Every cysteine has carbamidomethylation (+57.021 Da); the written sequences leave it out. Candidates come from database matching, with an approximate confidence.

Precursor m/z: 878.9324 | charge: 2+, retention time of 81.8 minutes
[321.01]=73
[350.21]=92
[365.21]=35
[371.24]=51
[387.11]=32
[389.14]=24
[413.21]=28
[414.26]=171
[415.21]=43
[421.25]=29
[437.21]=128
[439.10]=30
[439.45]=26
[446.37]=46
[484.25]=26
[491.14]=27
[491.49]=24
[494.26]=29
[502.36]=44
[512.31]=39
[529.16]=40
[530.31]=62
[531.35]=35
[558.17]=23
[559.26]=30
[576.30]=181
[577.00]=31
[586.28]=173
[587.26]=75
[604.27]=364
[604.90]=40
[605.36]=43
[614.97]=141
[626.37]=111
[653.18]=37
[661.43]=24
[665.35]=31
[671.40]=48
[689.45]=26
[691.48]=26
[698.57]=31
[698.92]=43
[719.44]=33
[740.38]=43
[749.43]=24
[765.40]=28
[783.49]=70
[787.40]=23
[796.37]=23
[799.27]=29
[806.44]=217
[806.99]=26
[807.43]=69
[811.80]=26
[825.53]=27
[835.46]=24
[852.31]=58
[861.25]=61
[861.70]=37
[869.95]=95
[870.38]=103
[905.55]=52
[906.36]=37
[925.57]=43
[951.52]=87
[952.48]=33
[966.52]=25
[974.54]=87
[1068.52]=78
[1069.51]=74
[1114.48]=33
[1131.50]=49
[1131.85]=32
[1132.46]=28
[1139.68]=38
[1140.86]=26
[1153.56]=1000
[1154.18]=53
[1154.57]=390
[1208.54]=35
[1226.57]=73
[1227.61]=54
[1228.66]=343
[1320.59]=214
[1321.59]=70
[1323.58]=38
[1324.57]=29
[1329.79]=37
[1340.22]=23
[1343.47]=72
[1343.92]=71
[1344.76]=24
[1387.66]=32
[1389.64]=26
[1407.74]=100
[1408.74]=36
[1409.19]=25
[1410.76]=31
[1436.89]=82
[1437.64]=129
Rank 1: AAGFSGIPMGNQPDPGIK
ID confidence: firm, 99%
Mods: none
Monoisotopic mass: 1755.8614 Da
Mass error: -6.3 ppm
Cleavages seen: 7 of 17
Protein: RRM domain-containing protein (AB1Y20_021630, A0AB34JIT6)
Residues: 164-181
Observed mass: 1755.850 Da
Order not shown by the fragments: A1-F4, P8-Q12, P15-K18
Labelled peaks: 414.26: y4, 626.37: y6, 1153.56: y11, 1323.58: y13, 1410.76: y14, 491.14: b6, 604.27: b7, 1131.50: b12, 1228.66: b13, 512.31: y5-NH3, 586.28: b7-H2O, 1114.48: b12-NH3, 576.30: a7, 869.95: prec-H2O++, 415.21: y4 isotope, 587.26: b7-H2O isotope, 1324.57: y13 isotope

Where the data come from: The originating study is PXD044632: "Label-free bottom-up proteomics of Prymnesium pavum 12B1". Sampled organism(s): Prymnesium parvum. Sample details: strain: 12B1; material: lyophilized cell pellet; extract: tryptic peptides (urea/SDS lysate). Proteolysis: trypsin. The mass spectrometer used was Orbitrap Fusion, with CID as the fragmentation method. Expect fragment mass errors of up to 0.5 m/z.